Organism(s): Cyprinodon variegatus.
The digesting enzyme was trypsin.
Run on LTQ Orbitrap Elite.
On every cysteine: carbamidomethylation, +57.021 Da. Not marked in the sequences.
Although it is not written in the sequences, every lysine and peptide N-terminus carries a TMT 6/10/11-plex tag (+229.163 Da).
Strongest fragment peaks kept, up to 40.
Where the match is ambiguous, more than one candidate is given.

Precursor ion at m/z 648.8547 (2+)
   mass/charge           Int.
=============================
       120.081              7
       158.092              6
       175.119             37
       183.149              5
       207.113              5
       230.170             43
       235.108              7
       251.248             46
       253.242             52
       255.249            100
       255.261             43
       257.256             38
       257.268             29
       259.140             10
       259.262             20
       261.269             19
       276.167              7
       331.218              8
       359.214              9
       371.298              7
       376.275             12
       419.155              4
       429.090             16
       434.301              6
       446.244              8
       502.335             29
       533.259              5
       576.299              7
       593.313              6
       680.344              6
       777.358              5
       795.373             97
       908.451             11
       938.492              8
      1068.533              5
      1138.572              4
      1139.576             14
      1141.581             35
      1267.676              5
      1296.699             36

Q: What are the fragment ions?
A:
- 175.119: y1 +R
- 276.167: y2 +T
- 502.335: y4 +II
- 938.492: y8
- 359.214: b1 +E
- 446.244: b2 +S
- 593.313: b3 +F
- 680.344: b4 +S
- 795.373: b5 +D
- 908.451: b6 +I
- 158.092: y1-NH3
- 259.140: y2-NH3
- 777.358: b5-H2O
- 331.218: a1
- 1296.699: p
- 120.081: imm. F
- 230.170: intact tag

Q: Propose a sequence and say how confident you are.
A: ESFSDIITR
Match probability: 0.99
Also possible: n/a

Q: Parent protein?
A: ATP-dependent RNA helicase DHX15 (A0A3Q2CVB0), residues 111 to 119 (shared; other genes: 1).

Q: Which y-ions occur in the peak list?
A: y1, y2, y4 and y8.